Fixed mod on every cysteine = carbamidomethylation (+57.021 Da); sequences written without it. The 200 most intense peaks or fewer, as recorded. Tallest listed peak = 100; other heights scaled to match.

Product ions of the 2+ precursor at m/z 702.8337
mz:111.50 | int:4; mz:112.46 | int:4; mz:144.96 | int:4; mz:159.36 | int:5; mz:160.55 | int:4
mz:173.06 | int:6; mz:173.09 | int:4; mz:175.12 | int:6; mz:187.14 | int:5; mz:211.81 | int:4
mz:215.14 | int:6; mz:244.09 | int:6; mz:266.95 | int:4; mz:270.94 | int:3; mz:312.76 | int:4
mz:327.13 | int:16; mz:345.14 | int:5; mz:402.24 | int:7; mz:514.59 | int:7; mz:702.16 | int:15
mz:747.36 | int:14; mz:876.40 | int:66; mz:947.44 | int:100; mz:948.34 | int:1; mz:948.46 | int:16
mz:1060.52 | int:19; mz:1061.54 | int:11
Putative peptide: DGATLAESEENLR
Confidence in the match: very high
Mods: none; Formula: C56H93N17O25; Precursor mass error: -0.0 ppm; Cleavages seen: 8 of 12; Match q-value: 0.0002; Residues the ladder does not order: D1-G2, S8-E10, N11-L12
Annotated peaks:
mz,ion
175.12,y1
402.24,y3
747.36,y6
876.40,y7
947.44,y8
1060.52,y9
173.06,b2
244.09,b3
345.14,b4
327.13,b4-H2O
187.14,internal TL-CO
215.14,internal TL

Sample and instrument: Sampled organism(s): Drosophila melanogaster. Recorded for this sample: strain: w1118; material: sperm from seminal vesicles; time: 7 days old; medium: cornmeal medium. The protein sample was treated with trypsin for digestion. For these measurements the instrument was Q Exactive.